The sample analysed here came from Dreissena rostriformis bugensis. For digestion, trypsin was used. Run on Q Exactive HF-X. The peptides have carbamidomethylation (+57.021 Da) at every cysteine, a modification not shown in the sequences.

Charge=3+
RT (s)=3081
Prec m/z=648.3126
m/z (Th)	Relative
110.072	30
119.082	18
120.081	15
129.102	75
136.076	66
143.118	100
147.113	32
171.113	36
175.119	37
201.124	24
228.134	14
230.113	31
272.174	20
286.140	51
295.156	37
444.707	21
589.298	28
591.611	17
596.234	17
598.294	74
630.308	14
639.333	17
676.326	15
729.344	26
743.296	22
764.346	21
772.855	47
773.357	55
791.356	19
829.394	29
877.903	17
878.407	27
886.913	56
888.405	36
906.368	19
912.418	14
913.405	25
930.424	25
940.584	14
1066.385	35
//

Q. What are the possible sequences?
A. {"AVDLSFDHKPEDERER": 0.99}

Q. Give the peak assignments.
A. 175.119 [y1], 589.298 [y4], 295.156 [y4^2], 930.424 [y7], 598.294 [y9^2], 729.344 [y11^2], 772.855 [y12^2], 829.394 [y13^2], 886.913 [y14^2], 591.611 [y14^3], 171.113 [b2], 286.140 [b3], 912.418 [y7-18], 913.405 [y7-17], 764.346 [y12-17^2], 877.903 [y14-18^2], 878.407 [y14-17^2], 143.118 [a2], 201.124 [internal-LS], 110.072 [Imm-H], 120.081 [Imm-F], 773.357 [y12^2 13C]